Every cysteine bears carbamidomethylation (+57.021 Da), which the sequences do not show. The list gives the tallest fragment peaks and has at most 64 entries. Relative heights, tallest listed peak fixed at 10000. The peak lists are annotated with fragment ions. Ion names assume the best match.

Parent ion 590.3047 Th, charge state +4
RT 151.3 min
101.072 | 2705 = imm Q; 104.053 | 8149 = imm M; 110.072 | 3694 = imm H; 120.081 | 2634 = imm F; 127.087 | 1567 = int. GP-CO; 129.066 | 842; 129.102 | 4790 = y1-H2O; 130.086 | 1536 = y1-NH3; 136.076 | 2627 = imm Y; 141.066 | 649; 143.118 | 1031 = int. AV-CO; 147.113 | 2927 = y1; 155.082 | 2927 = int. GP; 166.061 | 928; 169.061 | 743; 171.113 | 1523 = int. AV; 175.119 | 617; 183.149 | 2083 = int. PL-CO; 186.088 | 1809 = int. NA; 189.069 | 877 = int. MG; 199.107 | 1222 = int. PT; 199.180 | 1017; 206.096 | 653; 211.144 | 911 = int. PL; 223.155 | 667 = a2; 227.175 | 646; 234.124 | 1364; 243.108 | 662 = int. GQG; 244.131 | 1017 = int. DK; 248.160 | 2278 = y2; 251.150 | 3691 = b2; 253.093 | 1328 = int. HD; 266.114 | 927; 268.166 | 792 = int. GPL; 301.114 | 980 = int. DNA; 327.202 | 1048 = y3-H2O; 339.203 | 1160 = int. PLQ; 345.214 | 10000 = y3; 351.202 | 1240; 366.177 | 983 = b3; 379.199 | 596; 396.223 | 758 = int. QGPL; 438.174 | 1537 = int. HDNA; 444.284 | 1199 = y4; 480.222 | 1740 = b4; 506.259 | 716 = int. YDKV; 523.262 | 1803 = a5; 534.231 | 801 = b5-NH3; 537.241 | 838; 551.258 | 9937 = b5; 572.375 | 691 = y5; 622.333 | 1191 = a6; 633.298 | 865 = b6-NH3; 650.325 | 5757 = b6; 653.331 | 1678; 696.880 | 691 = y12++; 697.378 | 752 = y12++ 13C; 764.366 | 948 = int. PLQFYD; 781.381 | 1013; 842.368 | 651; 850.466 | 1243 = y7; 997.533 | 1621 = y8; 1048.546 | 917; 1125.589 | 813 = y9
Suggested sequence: LHDNAVMGQGPLQFYDKVPTK, almost certain
Modifications: none
Explained intensity: 87%
Bonds covered: 14 of 20
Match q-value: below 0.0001
From protein: 2,3,4,5-tetrahydropyridine-2,6-dicarboxylate N-succinyltransferase (dapD, P0A4U9)
Residues: 70-90
Neutral mass: 2357.190 Da
Order not shown by the fragments: L1-H2, M7-Q9, G10-L12, Y15-D16

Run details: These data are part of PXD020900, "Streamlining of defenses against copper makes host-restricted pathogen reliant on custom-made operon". organism=Bordetella bronchiseptica. The study examines how Bordetella species cope with copper excess. Bacteria grown in Stainer-Scholte medium with or without 2 mM CuSO4 were analysed by shotgun proteomics of soluble and insoluble fractions to find copper-induced proteins. The proteins underwent trypsin digestion. Spectrometer: Q Exactive.